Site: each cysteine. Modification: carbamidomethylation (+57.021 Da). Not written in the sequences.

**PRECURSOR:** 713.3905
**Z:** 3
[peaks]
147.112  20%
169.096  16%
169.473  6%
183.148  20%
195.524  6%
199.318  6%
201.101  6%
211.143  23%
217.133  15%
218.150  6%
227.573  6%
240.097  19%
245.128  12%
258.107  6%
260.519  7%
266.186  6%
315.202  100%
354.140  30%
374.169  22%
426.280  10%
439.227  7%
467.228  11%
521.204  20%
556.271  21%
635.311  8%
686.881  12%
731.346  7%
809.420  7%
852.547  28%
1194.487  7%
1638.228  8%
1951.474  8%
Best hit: EQNLAPLPFEM(ox)PLTLIPAK
Probability: 90%
Mods: oxidation on M11
Elemental formula: C99H160N22O28S
Calculated mass: 2137.1493 Da
Error: +0.2 ppm
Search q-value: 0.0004
Protein match: Type IV secretory pathway, VirJ component (SAMN05444388_104401, A0A1M5N351)
Position in protein: 264-282
Protein's organism: Flavobacterium johnsoniae
Order taken from the database: E1-Q2, N3-A5, P6-L7, P8-M11, P12-I16
Fragment annotation:
- 147.11: y1
- 169.10: AP internal
- 183.15: PL-CO internal
- 211.14: PL internal
- 217.13: PF-CO internal
- 218.15: y2
- 240.10: b2-H2O
- 245.13: PF internal
- 258.11: b2
- 315.20: y3
- 354.14: b3-H2O
- 374.17: PFE internal
- 467.23: b4-H2O
- 521.20: PFEM(ox) internal
- 556.27: b5
- 635.31: b6-H2O
- 686.88: y12^2+
- 731.35: PLPFEM(ox) internal
- 852.55: y8

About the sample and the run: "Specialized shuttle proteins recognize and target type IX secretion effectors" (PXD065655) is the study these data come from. Sample species: Flavobacterium johnsoniae. The study asks which PorP/SprF-like shuttle proteins recognize Type B C-terminal domains (CTDs) of type IX secretion substrates in Flavobacterium johnsoniae. Strains producing sfGFP fused to various CTDs, or periplasmic sfGFP as a control, were cross-linked and anti-GFP pull-downs were analysed by label-free quantitative proteomics, with three biological replicates each injected three times. Proteins were digested with trypsin. Acquired on Q Exactive Plus. Processing: isotope clusters collapsed and converted to charge 1; other peaks left as measured.